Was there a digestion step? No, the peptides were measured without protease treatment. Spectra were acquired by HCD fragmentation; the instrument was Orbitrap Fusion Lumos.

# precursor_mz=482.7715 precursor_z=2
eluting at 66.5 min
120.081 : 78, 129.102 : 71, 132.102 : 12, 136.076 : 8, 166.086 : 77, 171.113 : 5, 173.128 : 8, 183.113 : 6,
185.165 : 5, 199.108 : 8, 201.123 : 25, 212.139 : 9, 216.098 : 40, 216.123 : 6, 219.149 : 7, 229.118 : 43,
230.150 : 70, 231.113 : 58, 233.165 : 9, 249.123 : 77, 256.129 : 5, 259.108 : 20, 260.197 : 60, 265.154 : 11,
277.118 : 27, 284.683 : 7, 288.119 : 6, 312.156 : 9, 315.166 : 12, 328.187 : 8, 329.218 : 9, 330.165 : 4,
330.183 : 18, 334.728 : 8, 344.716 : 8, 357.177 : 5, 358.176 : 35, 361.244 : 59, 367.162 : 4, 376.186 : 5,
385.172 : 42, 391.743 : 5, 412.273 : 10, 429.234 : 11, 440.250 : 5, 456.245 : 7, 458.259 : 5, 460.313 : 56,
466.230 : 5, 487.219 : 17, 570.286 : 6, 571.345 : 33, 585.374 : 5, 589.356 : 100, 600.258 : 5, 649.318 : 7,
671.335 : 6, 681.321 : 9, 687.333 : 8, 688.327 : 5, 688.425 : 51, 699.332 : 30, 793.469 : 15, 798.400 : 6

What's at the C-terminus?
Leucine or isoleucine, L/I.

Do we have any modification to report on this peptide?
No reportable modification.

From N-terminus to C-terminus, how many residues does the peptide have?
Peptide length = 8 residues.

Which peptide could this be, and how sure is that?
EFVEVTKL, 0.99

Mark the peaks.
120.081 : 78 immonium F, 129.102 : 71 unassigned, 132.102 : 12 y1, 136.076 : 8 unassigned, 166.086 : 77 unassigned, 171.113 : 5 unassigned, 173.128 : 8 internal-VT-28, 183.113 : 6 internal-VT-18,
185.165 : 5 unassigned, 199.108 : 8 unassigned, 201.123 : 25 internal-VT, 212.139 : 9 internal-TK-18, 216.098 : 40 unassigned, 216.123 : 6 unassigned, 219.149 : 7 unassigned, 229.118 : 43 internal-VE,
230.150 : 70 internal-TK, 231.113 : 58 unassigned, 233.165 : 9 unassigned, 249.123 : 77 a2, 256.129 : 5 unassigned, 259.108 : 20 b2-18, 260.197 : 60 y2, 265.154 : 11 unassigned,
277.118 : 27 b2, 284.683 : 7 unassigned, 288.119 : 6 unassigned, 312.156 : 9 internal-EVT-18, 315.166 : 12 unassigned, 328.187 : 8 internal-VEV, 329.218 : 9 internal-VTK, 330.165 : 4 internal-EVT,
330.183 : 18 unassigned, 334.728 : 8 unassigned, 344.716 : 8 y6^2, 357.177 : 5 unassigned, 358.176 : 35 b3-18, 361.244 : 59 y3, 367.162 : 4 unassigned, 376.186 : 5 b3,
385.172 : 42 unassigned, 391.743 : 5 unassigned, 412.273 : 10 unassigned, 429.234 : 11 internal-VEVT, 440.250 : 5 unassigned, 456.245 : 7 unassigned, 458.259 : 5 internal-EVTK, 460.313 : 56 y4,
466.230 : 5 unassigned, 487.219 : 17 b4-18, 570.286 : 6 unassigned, 571.345 : 33 y5-18, 585.374 : 5 unassigned, 589.356 : 100 y5, 600.258 : 5 unassigned, 649.318 : 7 unassigned,
671.335 : 6 unassigned, 681.321 : 9 unassigned, 687.333 : 8 b6-18, 688.327 : 5 unassigned, 688.425 : 51 y6, 699.332 : 30 unassigned, 793.469 : 15 unassigned, 798.400 : 6 unassigned

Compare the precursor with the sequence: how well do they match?
Theory gives m/z 482.7711; the error is then +0.8 ppm.

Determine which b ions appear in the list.
b2 and b3.

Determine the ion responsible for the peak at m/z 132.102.
Identity of m/z 132.102: y1 - the last residue (L), charge 1+.